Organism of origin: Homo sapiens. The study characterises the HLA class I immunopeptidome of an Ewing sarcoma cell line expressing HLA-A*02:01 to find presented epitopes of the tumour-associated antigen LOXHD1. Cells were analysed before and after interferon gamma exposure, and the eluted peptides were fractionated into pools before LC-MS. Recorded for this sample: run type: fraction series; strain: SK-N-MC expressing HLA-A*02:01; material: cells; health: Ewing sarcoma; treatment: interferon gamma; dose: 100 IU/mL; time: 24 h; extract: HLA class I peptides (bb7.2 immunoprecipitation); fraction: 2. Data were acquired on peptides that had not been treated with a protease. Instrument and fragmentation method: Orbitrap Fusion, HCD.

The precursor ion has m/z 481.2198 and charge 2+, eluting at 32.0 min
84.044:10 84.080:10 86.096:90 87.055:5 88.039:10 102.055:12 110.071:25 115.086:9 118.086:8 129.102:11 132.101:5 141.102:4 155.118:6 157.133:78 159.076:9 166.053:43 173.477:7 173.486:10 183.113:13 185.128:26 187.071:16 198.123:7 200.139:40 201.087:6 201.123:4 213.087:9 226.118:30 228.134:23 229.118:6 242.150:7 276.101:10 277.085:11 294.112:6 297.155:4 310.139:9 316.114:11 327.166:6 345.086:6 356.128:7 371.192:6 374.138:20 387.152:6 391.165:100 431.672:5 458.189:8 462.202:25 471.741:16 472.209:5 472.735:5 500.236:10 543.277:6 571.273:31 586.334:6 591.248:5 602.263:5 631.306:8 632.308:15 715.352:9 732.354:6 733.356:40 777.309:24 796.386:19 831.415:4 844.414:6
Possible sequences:
1. AIGEEAPQM(+15.99): 0.99
Modifications: oxidation on M9
Precursor mass error: +2.9 ppm
Explained intensity: 64%
Bond coverage: 7 of 8
Peak annotations: y1 at 166.053, y2 at 294.112, y3 at 391.165, y4 at 462.202, y5 at 591.248, y7 at 777.309, b2 at 185.128, b3 at 242.150, b4 at 371.192, b5 at 500.236, b6 at 571.273, b8 at 796.386, y2-H2O at 276.101, y2-NH3 at 277.085, y3-CH4SO at 327.166, y3-NH3 at 374.138, a2 at 157.133, a6 at 543.277, precursor-H2O^2 at 472.209, internal GE-CO at 159.076, internal GE at 187.071, internal PQ-CO at 198.123, internal EA at 201.087, internal PQ at 226.118, internal APQ at 297.155, internal GEE at 316.114, internal GEEA at 387.152, Imm-E-H2O at 84.044, Imm-L/I at 86.096, Imm-E at 102.055